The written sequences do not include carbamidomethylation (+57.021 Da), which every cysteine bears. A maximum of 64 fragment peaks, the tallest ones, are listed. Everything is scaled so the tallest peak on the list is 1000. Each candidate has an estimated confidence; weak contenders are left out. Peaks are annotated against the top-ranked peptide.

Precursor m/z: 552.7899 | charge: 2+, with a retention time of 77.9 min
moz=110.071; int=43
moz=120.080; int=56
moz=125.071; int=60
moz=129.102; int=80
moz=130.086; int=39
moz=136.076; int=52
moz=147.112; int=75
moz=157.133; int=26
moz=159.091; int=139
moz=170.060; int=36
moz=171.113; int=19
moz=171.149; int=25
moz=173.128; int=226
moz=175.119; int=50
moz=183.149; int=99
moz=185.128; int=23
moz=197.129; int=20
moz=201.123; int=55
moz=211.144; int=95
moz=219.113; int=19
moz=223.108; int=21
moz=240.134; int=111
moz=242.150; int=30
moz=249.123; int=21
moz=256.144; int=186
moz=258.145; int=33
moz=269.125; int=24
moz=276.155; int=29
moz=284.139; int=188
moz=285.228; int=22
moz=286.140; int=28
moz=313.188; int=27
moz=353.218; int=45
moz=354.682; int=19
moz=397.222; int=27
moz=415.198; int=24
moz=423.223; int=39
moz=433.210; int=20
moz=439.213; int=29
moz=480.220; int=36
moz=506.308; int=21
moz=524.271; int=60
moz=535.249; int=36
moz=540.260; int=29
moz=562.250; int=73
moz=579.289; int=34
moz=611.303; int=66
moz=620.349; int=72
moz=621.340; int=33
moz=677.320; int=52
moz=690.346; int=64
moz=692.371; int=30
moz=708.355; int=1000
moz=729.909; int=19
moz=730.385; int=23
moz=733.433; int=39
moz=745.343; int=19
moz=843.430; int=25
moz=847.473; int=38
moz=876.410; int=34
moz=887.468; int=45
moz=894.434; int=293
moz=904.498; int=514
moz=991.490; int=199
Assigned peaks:
147.11 y1 +K
276.16 y2 +E
423.22 y3 +F
524.27 y4 +T
611.30 y5 +S
708.36 y6 +P
354.68 y6 2+
894.43 y7 +W
991.49 y8 +P
211.14 b2 +LP
397.22 b3 +W
129.10 y1-H2O
130.09 y1-NH3
258.15 y2-H2O
690.35 y6-H2O
183.15 a2
249.12 int(TF)
256.14 int(PW-CO)
284.14 int(PW)
286.14 int(PST)
433.21 int(PSTF)
562.25 int(PSTFE)
120.08 Imm-F
159.09 Imm-W
Best candidate: LPWPSTFEK
Chance of being right: 0.99
PTMs: none
Calculated monoisotopic mass: 1103.5651 Da
Matched intensity: 58%
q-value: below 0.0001
Observed mass: 1103.565 Da
Probably co-isolated: TVGNLNAFLR (2+, m/z 552.81): y1 175.12, b2 201.12, y4 506.31, y5 620.35, y6 733.43, y7 847.47, y8 904.50

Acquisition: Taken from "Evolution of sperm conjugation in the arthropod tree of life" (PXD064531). The sample: organism: Cuerna striata; material: spermatostyles (pooled from several males); extract: SDS-PAGE gel slice, in-gel tryptic digest; fraction: gel slice 3. enzyme=trypsin. The instrument used was Orbitrap Fusion Lumos.